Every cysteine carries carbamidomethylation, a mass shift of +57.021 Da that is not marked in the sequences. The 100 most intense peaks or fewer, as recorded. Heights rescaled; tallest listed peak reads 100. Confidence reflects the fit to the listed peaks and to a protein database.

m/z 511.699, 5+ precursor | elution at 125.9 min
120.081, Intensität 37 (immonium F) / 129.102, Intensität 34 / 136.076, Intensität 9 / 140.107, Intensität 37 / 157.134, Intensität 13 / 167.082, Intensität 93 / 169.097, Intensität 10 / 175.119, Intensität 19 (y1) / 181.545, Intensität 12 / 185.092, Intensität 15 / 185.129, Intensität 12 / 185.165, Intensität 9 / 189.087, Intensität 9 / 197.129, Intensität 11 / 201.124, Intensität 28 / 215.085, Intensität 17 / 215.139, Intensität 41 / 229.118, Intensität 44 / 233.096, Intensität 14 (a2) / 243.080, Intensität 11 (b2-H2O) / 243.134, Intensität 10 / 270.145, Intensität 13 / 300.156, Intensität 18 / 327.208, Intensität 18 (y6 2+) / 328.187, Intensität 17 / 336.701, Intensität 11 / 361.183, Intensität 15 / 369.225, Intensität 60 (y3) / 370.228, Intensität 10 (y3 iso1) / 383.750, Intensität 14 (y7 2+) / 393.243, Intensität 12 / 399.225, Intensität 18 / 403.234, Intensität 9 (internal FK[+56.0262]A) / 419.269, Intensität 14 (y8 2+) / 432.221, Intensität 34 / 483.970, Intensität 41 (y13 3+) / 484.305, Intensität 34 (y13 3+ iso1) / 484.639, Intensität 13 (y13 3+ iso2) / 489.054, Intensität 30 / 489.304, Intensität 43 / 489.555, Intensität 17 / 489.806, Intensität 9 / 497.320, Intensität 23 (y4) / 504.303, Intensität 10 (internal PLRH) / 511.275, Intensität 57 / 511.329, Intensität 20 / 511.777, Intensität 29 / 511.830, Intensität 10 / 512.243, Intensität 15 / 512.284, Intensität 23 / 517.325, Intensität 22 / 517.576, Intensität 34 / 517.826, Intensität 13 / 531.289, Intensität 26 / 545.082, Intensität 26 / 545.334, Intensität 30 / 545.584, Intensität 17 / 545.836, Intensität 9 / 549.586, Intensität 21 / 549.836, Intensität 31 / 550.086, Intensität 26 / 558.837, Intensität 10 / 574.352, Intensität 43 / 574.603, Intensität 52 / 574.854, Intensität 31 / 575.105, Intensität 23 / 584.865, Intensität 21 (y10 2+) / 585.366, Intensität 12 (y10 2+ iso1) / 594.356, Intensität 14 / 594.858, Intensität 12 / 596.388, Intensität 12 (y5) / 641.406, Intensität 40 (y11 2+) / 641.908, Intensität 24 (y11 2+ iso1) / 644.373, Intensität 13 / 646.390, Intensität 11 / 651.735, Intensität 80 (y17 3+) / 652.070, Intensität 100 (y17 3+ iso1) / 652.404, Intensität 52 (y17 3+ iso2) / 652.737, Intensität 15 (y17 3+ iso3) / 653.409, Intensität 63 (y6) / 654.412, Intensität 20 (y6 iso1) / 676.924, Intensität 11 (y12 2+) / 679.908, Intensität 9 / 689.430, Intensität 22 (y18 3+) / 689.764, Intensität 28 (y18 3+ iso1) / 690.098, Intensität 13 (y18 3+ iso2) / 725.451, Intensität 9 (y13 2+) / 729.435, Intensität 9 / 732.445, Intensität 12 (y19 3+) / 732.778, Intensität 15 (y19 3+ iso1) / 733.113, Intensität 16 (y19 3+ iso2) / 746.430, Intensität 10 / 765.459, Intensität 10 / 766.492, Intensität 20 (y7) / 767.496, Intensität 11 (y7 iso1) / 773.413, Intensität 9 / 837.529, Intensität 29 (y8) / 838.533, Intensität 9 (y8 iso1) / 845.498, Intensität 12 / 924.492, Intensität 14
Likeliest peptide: EMVELPLRHPALFK[+56.0262]AIGVKPPR
Chance of being right: 0.90
Mods: propionylation on K14; Molecular formula: C119H196N32O28S; Calculated monoisotopic mass: 2553.4618 Da; Backbone bonds with an ion: 14 of 21; Protein match: Transitional endoplasmic reticulum ATPase (VCP, P55072); Protein positions: 218-239; Neutral mass: 2553.459 Da; Order not shown by the fragments: E1-V3, P6-H9, F13-K14

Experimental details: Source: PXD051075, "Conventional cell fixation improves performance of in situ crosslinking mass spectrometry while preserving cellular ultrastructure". The study covers Escherichia coli and Homo sapiens. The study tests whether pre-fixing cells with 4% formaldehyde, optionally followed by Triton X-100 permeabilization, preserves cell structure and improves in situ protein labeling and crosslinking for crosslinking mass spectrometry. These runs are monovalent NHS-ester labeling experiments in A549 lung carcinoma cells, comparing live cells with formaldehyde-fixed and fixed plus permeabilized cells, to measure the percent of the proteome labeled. Live, formaldehyde-fixed or fixed+permeabilized A549 cells labeled with 1 mM NHS ester for 30 min, Tris-quenched, formaldehyde reversed by boiling, SP3 cleanup, trypsin digest, C18 ZipTip; nanoLC C18 50 cm, Orbitrap Eclipse DDA stepped HCD. Sample details: strain: A549; material: cells; treatment: no fixation; dose: 1 mM labeling reagent; time: 30 min labeling; medium: Ham's F-12K with 10% FBS. Peptides were produced with trypsin as the protease. How were the spectra acquired? On Orbitrap Eclipse, using HCD.